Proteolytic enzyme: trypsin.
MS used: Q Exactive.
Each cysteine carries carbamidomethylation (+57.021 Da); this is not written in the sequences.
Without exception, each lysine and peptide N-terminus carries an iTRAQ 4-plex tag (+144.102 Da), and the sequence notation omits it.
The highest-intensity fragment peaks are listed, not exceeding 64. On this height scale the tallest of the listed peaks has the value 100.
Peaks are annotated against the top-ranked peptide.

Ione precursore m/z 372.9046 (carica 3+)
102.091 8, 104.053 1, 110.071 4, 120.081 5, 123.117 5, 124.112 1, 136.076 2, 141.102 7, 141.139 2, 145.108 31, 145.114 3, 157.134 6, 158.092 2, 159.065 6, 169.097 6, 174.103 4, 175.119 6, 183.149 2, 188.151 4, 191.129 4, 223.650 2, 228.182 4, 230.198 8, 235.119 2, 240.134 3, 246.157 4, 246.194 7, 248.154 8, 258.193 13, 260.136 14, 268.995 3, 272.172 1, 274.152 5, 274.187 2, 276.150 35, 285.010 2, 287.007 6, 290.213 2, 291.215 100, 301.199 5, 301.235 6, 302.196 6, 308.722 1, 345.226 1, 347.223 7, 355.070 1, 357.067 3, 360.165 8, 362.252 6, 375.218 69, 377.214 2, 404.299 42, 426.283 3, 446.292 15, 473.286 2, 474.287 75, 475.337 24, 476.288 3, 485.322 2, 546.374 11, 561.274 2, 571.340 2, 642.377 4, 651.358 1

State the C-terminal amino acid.
K = lysine.

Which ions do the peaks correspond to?
291.215  y1
404.299  y2
475.337  y3
546.374  y4
276.150  b1
375.218  b2
474.287  b3
571.340  b4
642.377  b5
274.187  y1-NH3
248.154  a1
347.223  a2
446.292  a3
141.102  internal PA-CO
169.097  internal PA
240.134  internal PAA
104.053  imm(M)
145.108  whole tag

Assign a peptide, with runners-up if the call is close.
MVVPAALK - 0.99

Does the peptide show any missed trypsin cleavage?
No missed sites.

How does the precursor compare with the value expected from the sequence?
The error is -5.4 ppm relative to the theoretical m/z of 372.9066.

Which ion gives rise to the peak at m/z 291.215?
At m/z 291.215 the ion is y1, which denotes the last residue (K), charge 1+.

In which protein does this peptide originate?
Large ribosomal subunit protein uL13 (Rpl13a, P19253), residues 118 to 125 (other genes whose proteins hold it: 1).